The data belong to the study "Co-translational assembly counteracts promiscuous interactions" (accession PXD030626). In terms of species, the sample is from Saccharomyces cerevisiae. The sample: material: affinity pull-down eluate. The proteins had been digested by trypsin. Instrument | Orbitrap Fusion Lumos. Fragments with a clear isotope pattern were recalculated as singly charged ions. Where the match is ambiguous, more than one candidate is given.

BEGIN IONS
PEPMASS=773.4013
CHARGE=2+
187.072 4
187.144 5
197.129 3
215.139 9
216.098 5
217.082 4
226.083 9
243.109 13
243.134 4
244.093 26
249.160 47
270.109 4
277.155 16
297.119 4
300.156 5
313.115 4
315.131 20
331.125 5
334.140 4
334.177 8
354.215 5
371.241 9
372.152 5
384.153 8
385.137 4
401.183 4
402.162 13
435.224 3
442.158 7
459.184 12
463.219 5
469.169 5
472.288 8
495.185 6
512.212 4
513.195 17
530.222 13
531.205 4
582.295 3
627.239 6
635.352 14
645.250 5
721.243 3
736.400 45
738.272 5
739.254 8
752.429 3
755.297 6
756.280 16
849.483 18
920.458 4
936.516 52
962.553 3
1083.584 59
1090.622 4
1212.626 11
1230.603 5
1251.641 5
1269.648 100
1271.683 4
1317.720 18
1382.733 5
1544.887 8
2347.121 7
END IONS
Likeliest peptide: YLGEFSITYTPVR (prob. 99%)
Elemental formula: C73H108N16O21 | Precursor mass error: +0.4 ppm | Species: Saccharomyces cerevisiae | Precursor neutral mass: 1544.788 Da | Specificity: one end was not made by the enzyme
Peak annotations:
* 1269.648 = y11+
* 1083.584 = y9+
* 936.516 = y8+
* 249.160 = a2+
* 736.400 = y6+
* 849.483 = y7+
* 277.155 = b2+
* 635.352 = y5+
* 1212.626 = y10+
* 371.241 = y3+
* 215.139 = IT internal
* 472.288 = y4+
* 334.177 = b3+
* 1251.641 = y11-H2O+
* 300.156 = LGE internal
* 187.144 = IT-CO internal
* 1382.733 = y12+
* 354.215 = y3-NH3+
* 463.219 = b4+
* 334.140 = GEF internal
* 187.072 = GE internal
* 435.224 = a4+
* 197.129 = PV internal